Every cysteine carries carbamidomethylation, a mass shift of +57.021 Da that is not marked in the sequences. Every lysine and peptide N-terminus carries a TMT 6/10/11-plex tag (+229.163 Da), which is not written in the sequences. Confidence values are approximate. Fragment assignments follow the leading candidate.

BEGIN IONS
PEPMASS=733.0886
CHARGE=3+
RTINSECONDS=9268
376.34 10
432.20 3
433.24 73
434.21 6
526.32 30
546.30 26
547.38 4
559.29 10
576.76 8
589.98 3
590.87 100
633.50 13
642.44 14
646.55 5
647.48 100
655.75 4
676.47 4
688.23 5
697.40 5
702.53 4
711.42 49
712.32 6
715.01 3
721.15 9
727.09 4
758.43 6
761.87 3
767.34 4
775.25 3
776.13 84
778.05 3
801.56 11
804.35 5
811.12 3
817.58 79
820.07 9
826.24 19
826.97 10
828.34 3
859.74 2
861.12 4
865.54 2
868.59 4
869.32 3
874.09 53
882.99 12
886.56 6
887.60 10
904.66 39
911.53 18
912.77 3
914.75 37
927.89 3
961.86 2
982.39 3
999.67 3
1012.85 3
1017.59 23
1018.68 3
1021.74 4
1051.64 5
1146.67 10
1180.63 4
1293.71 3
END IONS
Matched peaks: y1 = 376.34, y2 = 433.24, y3 = 546.30, y4 = 647.48, y6 = 904.66, y7 = 1017.59, y8 = 1146.67, y9++ = 642.44, y12++ = 820.07, b3 = 559.29, b4 = 688.23, b5 = 801.56, b6 = 914.75, b7 = 1051.64, b7++ = 526.32, b8 = 1180.63, b8++ = 590.87, b9 = 1293.71, b10++ = 711.42, b11++ = 776.13, b12++ = 826.24, b13++ = 882.99, b14++ = 911.53, y5-H2O = 758.43, y6-NH3 = 887.60, y9-H2O++ = 633.50, b12-H2O++ = 817.58, b13-H2O++ = 874.09, y2 M+1 = 434.21, y3 M+1 = 547.38, y7 M+1 = 1018.68
Candidates, best first: {"ITDELLHEIQETIGK": "99%"}
Formula: C92[13C]8H167N21[15N]2O31
Theoretical neutral mass: 2196.2407 Da
Precursor mass error: +1.5 ppm
Intensity explained: 87%
Protein match: tryptophan--tRNA ligase (PAPYR_5765, A0ABQ8UH60)

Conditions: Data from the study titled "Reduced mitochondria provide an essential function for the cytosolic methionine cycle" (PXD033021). The material is from Paratrimastix pyriformis. Recorded for this sample: material: cells; tmt channels: differential centrifugation subcellular fractions (LOPIT). For digestion, trypsin was used. Mass spectrometer Orbitrap Fusion, fragmentation CID. Low-resolution MS/MS; allow 0.5 m/z on fragment masses.